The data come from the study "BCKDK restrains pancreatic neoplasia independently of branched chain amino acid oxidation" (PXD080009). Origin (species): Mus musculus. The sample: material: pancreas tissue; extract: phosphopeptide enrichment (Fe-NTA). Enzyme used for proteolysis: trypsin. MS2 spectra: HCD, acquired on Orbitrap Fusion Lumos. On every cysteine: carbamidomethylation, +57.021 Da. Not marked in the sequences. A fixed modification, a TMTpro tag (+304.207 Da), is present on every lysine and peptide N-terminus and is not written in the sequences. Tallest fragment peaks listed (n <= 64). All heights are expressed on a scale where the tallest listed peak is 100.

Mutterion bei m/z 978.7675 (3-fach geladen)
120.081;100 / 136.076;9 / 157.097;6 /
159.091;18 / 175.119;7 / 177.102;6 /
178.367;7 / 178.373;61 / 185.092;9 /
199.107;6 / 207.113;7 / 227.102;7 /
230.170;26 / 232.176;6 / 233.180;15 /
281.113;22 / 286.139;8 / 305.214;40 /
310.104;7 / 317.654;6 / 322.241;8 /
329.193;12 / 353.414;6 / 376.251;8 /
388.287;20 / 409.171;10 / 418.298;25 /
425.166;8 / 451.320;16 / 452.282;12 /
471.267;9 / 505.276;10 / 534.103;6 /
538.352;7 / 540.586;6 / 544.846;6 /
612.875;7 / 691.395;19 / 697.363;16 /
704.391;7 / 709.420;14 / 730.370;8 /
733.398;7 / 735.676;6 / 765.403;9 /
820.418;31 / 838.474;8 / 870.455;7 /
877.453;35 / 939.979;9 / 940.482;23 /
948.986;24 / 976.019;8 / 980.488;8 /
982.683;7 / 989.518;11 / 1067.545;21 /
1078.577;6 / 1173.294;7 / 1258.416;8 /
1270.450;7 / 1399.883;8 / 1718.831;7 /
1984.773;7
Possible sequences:
- ALGYWGDPEDT(ph)QELPT(ph)PEAAPGR, probability 90%
Modified residues: phosphorylation on T11 and phosphorylation on T16 | Calculated monoisotopic mass: 2933.2846 Da | Error: -1.4 ppm | Intensity explained: 22% | Bonds covered: 7 of 22 | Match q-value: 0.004 | Observed mass: 2933.281 Da
Ions assigned:
136.08: Imm-Y
159.09: Imm-W
175.12: y1
305.21: cleaved tag
329.19: y3
376.25: b1
471.27: y5
697.36: y7
709.42: b4
877.45: y9-H3PO4
1067.55: b7